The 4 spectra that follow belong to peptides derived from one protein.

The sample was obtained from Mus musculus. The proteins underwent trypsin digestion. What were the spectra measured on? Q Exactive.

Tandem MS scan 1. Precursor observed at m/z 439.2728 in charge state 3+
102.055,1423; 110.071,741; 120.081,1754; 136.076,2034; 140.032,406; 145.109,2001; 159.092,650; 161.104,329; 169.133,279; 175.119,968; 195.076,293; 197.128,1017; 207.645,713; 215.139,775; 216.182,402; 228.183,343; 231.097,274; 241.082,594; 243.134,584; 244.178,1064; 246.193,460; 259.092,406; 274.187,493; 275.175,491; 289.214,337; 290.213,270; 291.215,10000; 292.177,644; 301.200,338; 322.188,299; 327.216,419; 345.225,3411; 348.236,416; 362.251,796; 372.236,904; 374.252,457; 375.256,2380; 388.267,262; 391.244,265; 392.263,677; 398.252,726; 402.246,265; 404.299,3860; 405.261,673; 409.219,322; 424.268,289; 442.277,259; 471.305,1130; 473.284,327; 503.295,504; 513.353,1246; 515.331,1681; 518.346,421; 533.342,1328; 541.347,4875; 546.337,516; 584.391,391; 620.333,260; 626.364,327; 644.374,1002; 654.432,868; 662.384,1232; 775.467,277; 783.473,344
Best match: [iTRAQ4plex]-VTPVLEEIK[iTRAQ4plex]
Confidence: near certain
Annotation:
291.215  y1 +K[iTRAQ4plex]
404.299  y2 +I
533.342  y3 +E
662.384  y4 +E
775.467  y5 +L
244.178  b1 +[iTRAQ4plex]-V
345.225  b2 +T
442.277  b3 +P
541.347  b4 +V
654.432  b5 +L
783.473  b6 +E
274.187  y1-NH3
515.331  y3-H2O
644.374  y4-H2O
327.216  b2-H2O
424.268  b3-H2O
216.182  a1
513.353  a4
169.133  int(PV-CO)
197.128  int(PV)
215.139  int(LE-CO)
231.097  int(EE-CO)
241.082  int(EE-H2O)
243.134  int(LE)
259.092  int(EE)
102.055  imm(E)
145.109  whole tag

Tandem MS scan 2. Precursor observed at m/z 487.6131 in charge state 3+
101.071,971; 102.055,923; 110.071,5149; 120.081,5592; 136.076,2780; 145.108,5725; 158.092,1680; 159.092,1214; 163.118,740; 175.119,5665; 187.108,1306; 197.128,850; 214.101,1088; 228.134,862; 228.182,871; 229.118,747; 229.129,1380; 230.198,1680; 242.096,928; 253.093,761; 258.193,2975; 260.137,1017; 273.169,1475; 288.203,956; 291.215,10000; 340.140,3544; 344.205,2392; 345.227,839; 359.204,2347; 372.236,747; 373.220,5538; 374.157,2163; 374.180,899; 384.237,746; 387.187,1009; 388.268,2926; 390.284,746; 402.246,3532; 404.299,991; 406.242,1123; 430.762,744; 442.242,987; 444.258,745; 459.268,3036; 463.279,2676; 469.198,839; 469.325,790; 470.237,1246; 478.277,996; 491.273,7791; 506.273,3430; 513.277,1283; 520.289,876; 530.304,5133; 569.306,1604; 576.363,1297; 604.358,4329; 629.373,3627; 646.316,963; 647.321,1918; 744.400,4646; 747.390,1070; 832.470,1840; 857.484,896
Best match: [iTRAQ4plex]-QAFLLDVQNIR
Confidence: very likely
Annotation:
175.119  y1 +R
288.203  y2 +I
402.246  y3 +N
530.304  y4 +Q
629.373  y5 +V
744.400  y6 +D
857.484  y7 +L
373.220  y9 3+ +FL
273.169  b1 +[iTRAQ4plex]-Q
344.205  b2 +A
491.273  b3 +F
604.358  b4 +L
832.470  b6 +LD
158.092  y1-NH3
384.237  y3-H2O
513.277  y4-NH3
463.279  a3
576.363  a4
101.071  imm(Q)
120.081  imm(F)
145.108  whole tag

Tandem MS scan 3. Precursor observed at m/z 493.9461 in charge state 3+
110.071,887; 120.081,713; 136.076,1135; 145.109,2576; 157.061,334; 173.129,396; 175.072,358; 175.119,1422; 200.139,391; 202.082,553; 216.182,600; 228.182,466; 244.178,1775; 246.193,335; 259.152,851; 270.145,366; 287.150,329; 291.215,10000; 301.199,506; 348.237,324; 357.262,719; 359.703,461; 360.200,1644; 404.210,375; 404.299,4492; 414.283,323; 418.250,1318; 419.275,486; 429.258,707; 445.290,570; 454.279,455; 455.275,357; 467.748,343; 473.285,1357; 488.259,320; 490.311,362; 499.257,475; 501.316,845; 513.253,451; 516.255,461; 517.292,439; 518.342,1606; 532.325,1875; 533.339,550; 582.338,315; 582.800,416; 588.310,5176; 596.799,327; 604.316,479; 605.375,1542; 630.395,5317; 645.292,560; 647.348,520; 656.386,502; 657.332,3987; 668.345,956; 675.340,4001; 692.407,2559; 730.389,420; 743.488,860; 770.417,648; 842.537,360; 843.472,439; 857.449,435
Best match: [iTRAQ4plex]-NTLDSISSNIK[iTRAQ4plex]
Confidence: near certain
Annotation:
291.215  y1 +K[iTRAQ4plex]
404.299  y2 +I
518.342  y3 +N
605.375  y4 +S
692.407  y5 +S
259.152  b1 +[iTRAQ4plex]-N
360.200  b2 +T
473.285  b3 +L
588.310  b4 +D
675.340  b5 +S
501.316  y3-NH3
455.275  b3-H2O
657.332  b5-H2O
770.417  b6-H2O
857.449  b7-H2O
445.290  a3
647.348  a5
157.061  int(SS-H2O)
175.072  int(SS)
202.082  int(SN)
145.109  whole tag

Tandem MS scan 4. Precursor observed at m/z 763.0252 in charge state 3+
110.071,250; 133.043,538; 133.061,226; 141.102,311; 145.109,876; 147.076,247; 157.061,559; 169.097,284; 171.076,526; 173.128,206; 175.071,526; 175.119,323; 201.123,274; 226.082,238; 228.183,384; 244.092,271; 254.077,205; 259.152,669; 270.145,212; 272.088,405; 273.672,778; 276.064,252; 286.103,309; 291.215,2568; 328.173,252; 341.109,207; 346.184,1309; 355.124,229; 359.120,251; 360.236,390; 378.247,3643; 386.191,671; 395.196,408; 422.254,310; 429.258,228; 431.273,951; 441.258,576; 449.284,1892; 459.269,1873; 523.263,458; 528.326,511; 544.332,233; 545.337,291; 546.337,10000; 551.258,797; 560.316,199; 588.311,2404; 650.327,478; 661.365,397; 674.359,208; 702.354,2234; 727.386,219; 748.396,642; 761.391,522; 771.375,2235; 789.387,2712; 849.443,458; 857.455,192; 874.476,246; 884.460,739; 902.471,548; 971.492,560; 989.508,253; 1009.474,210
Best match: [iTRAQ4plex]-NSIENSLSSSDC[Carbamidomethyl]TSDPASK[iTRAQ4plex]
Confidence: near certain
Annotation:
291.215  y1 +K[iTRAQ4plex]
378.247  y2 +S
449.284  y3 +A
546.337  y4 +P
273.672  y4 2+
661.365  y5 +D
748.396  y6 +S
849.443  y7 +T
1009.474  y8 +C[Carbamidomethyl]
259.152  b1 +[iTRAQ4plex]-N
346.184  b2 +S
459.269  b3 +I
588.311  b4 +E
702.354  b5 +N
789.387  b6 +S
902.471  b7 +L
989.508  b8 +S
360.236  y2-H2O
528.326  y4-H2O
328.173  b2-H2O
441.258  b3-H2O
771.375  b6-H2O
884.460  b7-H2O
971.492  b8-H2O
431.273  a3
560.316  a4
674.359  a5
761.391  a6
874.476  a7
141.102  int(PA-CO)
147.076  int(SS-CO)
157.061  int(SS-H2O)
169.097  int(PA)
173.128  int(SI-CO)
175.071  int(SS)
201.123  int(SI)
226.082  int(EN-H2O)
244.092  int(EN)
276.064  int(DC[Carbamidomethyl])
133.043  imm(C(cam))
145.109  whole tag

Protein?
Prominin-1 (Prom1, O54990).

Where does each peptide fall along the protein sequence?
VTPVLEEIK (250-258), NSIENSLSSSDCTSDPASK (297-315), NTLDSISSNIK (385-395), QAFLLDVQNIR (670-680).

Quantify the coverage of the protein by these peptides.
The coverage comes to 50 of 867 residues, or 6%.